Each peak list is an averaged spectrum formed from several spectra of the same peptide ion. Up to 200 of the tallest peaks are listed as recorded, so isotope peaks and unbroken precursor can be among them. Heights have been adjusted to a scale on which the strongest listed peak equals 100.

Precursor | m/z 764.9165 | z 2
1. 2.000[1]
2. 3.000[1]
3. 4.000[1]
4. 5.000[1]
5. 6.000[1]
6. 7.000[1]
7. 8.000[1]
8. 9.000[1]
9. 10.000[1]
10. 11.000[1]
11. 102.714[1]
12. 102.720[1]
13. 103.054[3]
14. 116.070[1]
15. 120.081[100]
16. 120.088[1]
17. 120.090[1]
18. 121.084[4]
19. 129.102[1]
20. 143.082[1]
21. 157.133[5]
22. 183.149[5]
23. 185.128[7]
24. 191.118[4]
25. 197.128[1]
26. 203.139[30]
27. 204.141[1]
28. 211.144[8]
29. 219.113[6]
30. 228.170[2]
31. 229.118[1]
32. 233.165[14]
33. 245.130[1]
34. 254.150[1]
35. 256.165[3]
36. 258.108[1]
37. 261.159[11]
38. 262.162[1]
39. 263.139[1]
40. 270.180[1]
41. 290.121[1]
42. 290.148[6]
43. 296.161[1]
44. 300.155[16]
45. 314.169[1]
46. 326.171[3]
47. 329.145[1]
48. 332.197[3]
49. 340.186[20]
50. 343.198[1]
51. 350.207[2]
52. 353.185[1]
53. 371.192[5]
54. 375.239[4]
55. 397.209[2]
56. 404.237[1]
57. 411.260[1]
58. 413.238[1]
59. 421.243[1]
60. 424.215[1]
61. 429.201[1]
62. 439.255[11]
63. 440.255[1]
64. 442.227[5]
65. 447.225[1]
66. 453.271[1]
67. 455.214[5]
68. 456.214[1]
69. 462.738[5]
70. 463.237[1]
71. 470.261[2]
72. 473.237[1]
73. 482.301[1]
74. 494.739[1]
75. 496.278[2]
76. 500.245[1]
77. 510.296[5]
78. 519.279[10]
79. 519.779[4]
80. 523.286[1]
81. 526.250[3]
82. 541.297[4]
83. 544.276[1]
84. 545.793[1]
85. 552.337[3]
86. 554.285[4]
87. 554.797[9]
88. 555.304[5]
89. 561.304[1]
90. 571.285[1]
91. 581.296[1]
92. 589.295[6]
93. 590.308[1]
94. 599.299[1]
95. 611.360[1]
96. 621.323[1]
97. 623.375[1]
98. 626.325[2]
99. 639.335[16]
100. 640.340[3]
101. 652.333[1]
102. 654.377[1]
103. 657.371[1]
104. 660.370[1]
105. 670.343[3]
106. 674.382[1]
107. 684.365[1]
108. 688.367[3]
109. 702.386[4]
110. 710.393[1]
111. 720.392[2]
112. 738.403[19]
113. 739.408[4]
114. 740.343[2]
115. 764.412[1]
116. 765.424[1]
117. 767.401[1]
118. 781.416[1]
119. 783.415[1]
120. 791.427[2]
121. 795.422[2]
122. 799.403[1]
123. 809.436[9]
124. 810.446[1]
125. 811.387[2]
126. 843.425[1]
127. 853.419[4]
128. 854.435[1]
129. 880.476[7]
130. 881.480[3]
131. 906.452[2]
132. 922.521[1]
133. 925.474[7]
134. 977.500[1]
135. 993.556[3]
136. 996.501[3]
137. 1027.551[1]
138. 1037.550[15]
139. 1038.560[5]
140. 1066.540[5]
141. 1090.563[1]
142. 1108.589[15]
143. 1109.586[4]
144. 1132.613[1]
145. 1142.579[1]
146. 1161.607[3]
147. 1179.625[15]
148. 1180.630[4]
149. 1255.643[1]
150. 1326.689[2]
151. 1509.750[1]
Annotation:
203.139  y2
350.207  y3
421.243  y4
791.427  y8
185.128  b2
300.155  b3
397.209  b4
510.296  b5
639.335  b6
738.403  b7
795.422  b8
1037.550  b10
1108.589  b11
1179.625  b12
1326.689  b13
332.197  y3-H2O
621.323  b6-H2O
720.392  b7-H2O
906.452  b9-H2O
1161.607  b12-H2O
157.133  a2
482.301  a5
143.082  internal-AA
183.149  internal-PL-CO
191.118  internal-AF-CO
211.144  internal-PL
219.113  internal-AF
229.118  internal-EV
233.165  internal-FL-CO
256.165  internal-LAA
261.159  internal-FL
290.148  internal-AAF
296.161  internal-ELA-H2O
314.169  internal-ELA
326.171  internal-DPL
340.186  internal-PLE
371.192  internal-GELA
439.255  internal-PLEV
455.214  internal-DPLE
496.278  internal-PLEVG
120.081  imm F
121.084  imm F+i
204.141  y2+i
262.162  internal-FL+i
440.255  internal-PLEV+i
456.214  internal-DPLE+i
640.340  b6+i
739.408  b7+i
1038.560  b10+i
1109.586  b11+i
1180.630  b12+i
Proposed peptide: LADPLEVGELAAFLA - confident, 99%
Modifications: none
Molecular formula: C71H113N15O22
Source protein: Oxidoreductase UcpA (ucpA, P37440)
Residues: 221-235
Organism: Escherichia coli
Order not shown by the fragments: L1-A2, E9-L10, L14-A15

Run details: Derived from Escherichia coli. For these spectra the fragmentation method was HCD.